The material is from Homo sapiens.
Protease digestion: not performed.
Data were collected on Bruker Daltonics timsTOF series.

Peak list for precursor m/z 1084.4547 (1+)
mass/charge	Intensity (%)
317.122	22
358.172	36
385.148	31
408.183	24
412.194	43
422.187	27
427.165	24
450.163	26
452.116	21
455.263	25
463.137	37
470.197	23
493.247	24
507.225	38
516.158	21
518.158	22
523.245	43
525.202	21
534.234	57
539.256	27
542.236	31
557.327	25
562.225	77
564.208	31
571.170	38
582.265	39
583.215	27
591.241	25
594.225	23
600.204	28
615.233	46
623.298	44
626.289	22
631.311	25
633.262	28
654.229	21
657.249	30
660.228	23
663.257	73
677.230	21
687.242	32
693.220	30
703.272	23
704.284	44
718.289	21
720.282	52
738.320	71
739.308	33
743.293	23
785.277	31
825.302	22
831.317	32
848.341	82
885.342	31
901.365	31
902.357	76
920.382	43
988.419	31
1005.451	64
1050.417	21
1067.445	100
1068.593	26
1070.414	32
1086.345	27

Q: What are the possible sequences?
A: SEMDVTGQAF, confident

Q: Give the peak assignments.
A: 358.172 is int TGQA | 422.187 is y4+ | 463.137 is b4+ | 523.245 is y5+ | 562.225 is b5+ | 663.257 is b6+ | 720.282 is b7+ | 831.317 is b8-NH3+ | 848.341 is b8+ | 901.365 is b9-H2O+ | 902.357 is b9-NH3+ | 1067.445 is prec-NH3+

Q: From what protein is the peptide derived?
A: E3 ubiquitin-protein ligase BRE1A (RNF20, Q5VTR2), residues 730 to 739; number of other genes with the same peptide: 1.

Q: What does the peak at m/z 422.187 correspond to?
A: What appears at m/z 422.187 is y4+, namely the last 4 residues (GQAF), charge 1+.

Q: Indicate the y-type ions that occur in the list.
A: y4 and y5.

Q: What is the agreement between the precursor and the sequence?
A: Theoretical m/z 1084.4616; mass error -6.3 ppm.